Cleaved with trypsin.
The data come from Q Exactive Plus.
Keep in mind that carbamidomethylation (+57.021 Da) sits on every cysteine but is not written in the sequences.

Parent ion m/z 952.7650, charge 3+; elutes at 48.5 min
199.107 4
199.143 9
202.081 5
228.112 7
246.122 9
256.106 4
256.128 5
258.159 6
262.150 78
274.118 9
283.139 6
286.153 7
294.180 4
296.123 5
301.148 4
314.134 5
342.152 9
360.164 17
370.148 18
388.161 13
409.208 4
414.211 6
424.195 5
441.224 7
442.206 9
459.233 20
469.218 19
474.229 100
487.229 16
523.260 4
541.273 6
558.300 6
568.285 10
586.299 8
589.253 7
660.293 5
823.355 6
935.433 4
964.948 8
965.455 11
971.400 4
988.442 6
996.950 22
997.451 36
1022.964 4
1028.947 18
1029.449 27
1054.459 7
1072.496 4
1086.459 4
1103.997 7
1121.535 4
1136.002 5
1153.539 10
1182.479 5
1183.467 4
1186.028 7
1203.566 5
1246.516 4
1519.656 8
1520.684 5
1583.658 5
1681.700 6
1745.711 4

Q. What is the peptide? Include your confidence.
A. GGSWVVVDPTINQEKM(ox)EM(ox)YADPDSR (prob. 0.99)

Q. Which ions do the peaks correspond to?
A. 262.15 y2+ +SR; 474.23 y4+ +PD; 589.25 y5+ +D; 660.29 y6+ +A; 823.36 y7+ +Y; 1745.71 y14+; 1028.95 y17++ +PTI; 1086.46 y18++ +D; 1136.00 y19++ +V; 202.08 b3+ +GGS; 388.16 b4+ +W; 487.23 b5+ +V; 586.30 b6+ +V; 1681.70 y14-CH4SO+; 996.95 y17-CH4SO++; 1054.46 y18-CH4SO++; 1104.00 y19-CH4SO++; 370.15 b4-H2O+; 469.22 b5-H2O+; 568.29 b6-H2O+; 935.43 b17-NH3++; 360.16 a4+; 459.23 a5+; 558.30 a6+; 199.11 internal-PT; 199.14 internal-VV; 246.12 internal-SW-CO; 256.11 internal-SW-H2O; 258.16 internal-WV-CO; 274.12 internal-SW; 286.15 internal-WV; 296.12 internal-DPT-H2O; 314.13 internal-DPT; 997.45 y17-CH4SO++ M+1; 1029.45 y17++ M+1